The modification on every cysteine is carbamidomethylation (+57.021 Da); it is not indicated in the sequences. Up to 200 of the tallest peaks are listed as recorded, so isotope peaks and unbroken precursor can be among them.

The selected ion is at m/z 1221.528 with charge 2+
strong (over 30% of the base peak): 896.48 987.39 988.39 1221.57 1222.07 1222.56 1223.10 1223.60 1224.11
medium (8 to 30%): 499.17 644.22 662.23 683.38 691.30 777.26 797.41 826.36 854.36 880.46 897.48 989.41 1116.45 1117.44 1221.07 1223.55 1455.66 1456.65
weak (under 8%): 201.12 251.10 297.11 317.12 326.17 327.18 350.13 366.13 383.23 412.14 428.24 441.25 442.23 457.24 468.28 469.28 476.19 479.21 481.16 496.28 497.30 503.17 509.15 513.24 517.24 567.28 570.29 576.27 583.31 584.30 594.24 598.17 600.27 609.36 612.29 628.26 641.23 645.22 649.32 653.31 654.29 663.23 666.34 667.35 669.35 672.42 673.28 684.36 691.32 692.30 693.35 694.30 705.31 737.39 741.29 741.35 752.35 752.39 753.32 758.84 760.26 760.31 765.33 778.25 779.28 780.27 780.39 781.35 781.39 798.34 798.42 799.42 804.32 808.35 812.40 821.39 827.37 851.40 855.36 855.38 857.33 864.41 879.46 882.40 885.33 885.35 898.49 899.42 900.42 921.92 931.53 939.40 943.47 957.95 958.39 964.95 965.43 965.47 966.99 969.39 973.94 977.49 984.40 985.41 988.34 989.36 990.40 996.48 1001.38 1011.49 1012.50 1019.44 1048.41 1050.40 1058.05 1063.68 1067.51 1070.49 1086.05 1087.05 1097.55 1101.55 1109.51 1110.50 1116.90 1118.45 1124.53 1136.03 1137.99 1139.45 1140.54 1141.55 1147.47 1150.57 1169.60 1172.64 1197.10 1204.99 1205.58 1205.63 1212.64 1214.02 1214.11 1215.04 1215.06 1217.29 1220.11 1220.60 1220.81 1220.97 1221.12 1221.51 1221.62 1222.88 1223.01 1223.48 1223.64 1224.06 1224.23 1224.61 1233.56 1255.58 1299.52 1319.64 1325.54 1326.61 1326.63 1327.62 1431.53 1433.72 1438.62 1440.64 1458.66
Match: VDLQNLNVDEDAEPIDYSDYD
ID confidence: 0.99
Modified residues: none; Calculated mass: 2441.0394 Da; Cleavages seen: 14 of 20; Measured neutral mass: 2441.041 Da
Interpreted peaks:
- 297.11: y2
- 412.14: y3
- 499.17: y4
- 662.23: y5
- 777.26: y6
- 987.39: y8
- 1116.45: y9
- 1431.53: y12
- 570.29: b5
- 683.38: b6
- 797.41: b7
- 896.48: b8
- 1011.49: b9
- 1140.54: b10
- 1255.58: b11
- 1326.61: b12
- 1455.66: b13
- 481.16: y4-H2O
- 644.22: y5-H2O
- 969.39: y8-H2O
- 666.34: b6-NH3
- 780.39: b7-NH3
- 879.46: b8-NH3
- 1438.62: b13-NH3
- 251.10: internal YS
- 326.17: internal PID
- 366.13: internal DYS
- 441.25: internal NLNV
- 442.23: internal LNVD
- 469.28: internal LQNL
- 479.21: internal IDYS
- 576.27: internal PIDYS
- 691.30: internal PIDYSD
- 327.18: internal PID iso1
- 645.22: y5-H2O iso1
- 663.23: y5 iso1
- 692.30: internal PIDYSD iso1
- 781.39: b7-NH3 iso1
- 798.42: b7 iso1
- 799.42: b7 iso2
- 897.48: b8 iso1
- 898.49: b8 iso2
- 988.39: y8 iso1
- 989.41: y8 iso2
- 1012.50: b9 iso1
- 1141.55: b10 iso1
- 1327.62: b12 iso1

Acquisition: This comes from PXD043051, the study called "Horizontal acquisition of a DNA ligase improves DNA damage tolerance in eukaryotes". Species of origin: Adineta vaga. The enzyme used for digestion was trypsin. These spectra were measured on timsTOF Pro.